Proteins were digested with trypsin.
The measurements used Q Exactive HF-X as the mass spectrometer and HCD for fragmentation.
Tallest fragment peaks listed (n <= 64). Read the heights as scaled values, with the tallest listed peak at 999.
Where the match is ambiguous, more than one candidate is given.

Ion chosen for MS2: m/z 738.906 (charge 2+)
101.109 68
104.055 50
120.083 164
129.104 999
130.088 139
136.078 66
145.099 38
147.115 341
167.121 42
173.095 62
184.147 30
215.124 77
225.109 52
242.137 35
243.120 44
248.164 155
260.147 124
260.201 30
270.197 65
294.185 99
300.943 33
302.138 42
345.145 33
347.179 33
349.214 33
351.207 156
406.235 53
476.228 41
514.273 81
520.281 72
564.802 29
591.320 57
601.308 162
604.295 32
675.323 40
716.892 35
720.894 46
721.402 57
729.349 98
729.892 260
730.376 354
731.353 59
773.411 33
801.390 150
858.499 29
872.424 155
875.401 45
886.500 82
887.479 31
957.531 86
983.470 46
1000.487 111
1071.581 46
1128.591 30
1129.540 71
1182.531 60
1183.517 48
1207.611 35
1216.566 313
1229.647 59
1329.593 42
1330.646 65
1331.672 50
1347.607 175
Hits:
- RIPSSMTIANGTTK, 99%
Mods: none
Elemental formula: C61H109N19O21S
Monoisotopic mass: 1475.7766 Da
Matched intensity: 44%
Bond coverage: 8 of 13
Species: Brochothrix thermosphacta
Measured neutral mass: 1475.797 Da
Order not shown by the fragments: R1-I2, P3-T7
Matched peaks: 101.109 [immonium K]; 104.055 [immonium M]; 129.104 [y1-H2O]; 130.088 [y1-NH3]; 147.115 [y1]; 248.164 [y2]; 270.197 [b2]; 349.214 [y3]; 406.235 [y4]; 520.281 [y5]; 564.802 [b11++]; 591.320 [y6]; 729.892 [prec-H2O++]; 773.411 [b7]; 858.499 [a8]; 886.500 [b8]; 957.531 [b9]; 1071.581 [b10]; 1128.591 [b11]; 1207.611 [y12]; 1229.647 [b12]